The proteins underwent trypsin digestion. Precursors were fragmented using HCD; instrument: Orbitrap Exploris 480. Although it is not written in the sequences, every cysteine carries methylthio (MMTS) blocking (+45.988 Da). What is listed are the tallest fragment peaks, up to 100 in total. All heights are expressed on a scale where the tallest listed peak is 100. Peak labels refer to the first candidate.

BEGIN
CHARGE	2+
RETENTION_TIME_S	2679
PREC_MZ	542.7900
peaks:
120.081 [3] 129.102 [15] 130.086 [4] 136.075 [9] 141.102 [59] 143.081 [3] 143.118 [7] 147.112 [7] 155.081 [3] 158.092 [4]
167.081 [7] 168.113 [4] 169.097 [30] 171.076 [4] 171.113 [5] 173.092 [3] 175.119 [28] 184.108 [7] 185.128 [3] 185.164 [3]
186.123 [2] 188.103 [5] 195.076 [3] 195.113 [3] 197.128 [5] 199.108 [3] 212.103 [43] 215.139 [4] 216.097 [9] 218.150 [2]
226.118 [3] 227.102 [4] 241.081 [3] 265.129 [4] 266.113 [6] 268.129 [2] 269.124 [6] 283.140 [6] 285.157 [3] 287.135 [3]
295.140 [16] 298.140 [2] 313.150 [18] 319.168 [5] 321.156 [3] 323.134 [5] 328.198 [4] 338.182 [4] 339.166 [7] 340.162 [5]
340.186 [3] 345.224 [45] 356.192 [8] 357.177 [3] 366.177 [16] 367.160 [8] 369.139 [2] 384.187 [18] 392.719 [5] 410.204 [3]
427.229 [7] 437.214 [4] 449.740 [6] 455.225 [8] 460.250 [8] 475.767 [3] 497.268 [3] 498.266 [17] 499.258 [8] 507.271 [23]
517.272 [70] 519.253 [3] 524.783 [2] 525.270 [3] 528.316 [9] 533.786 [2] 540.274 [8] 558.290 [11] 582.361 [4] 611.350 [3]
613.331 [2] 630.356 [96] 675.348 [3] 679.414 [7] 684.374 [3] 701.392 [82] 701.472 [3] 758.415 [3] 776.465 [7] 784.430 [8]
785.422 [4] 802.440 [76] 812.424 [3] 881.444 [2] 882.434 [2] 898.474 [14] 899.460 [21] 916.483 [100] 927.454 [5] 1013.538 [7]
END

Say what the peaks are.
141.102 is a2, 143.118 is internal LG-CO, 155.081 is internal TA-H2O, 158.092 is y1-NH3, 169.097 is b2, 171.113 is internal LG, 173.092 is internal TA, 175.119 is y1, 184.108 is internal PN-CO, 185.128 is internal AL, 188.103 is internal NT-CO, 212.103 is internal PN, 216.097 is internal NT, 265.129 is b3-H2O, 266.113 is b3-NH3, 269.124 is internal NTA-H2O, 283.140 is b3, 287.135 is internal NTA, 295.140 is internal PNT-H2O, 313.150 is internal PNT, 328.198 is y3-NH3, 345.224 is y3, 356.192 is a4, 357.177 is internal ALGD, 366.177 is b4-H2O, 367.160 is b4-NH3, 384.187 is b4, 392.719 is y8-H2O++, 427.229 is a5, 437.214 is b5-H2O, 449.740 is y9-H2O++, 455.225 is b5, 460.250 is y4, 497.268 is internal PNTAL, 498.266 is y10-H2O++, 499.258 is y5-H2O, 507.271 is y10++, 517.272 is y5, 533.786 is precursor-H2O++, 613.331 is y6-NH3, 630.356 is y6, 701.392 is y7, 784.430 is y8-H2O, 802.440 is y8, 898.474 is y9-H2O, 899.460 is y9-NH3, 916.483 is y9, 1013.538 is y10

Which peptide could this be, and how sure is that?
APNTALGDAVR
Reliability: secure, 99%

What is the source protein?
non-specific serine/threonine protein kinase (AXG93_3052s1160, A0A176WKW2), residues 407 to 417.

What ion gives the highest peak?
The peak at m/z 916.483 comes from y9, that is, the last 9 residues (NTALGDAVR), charge 1+.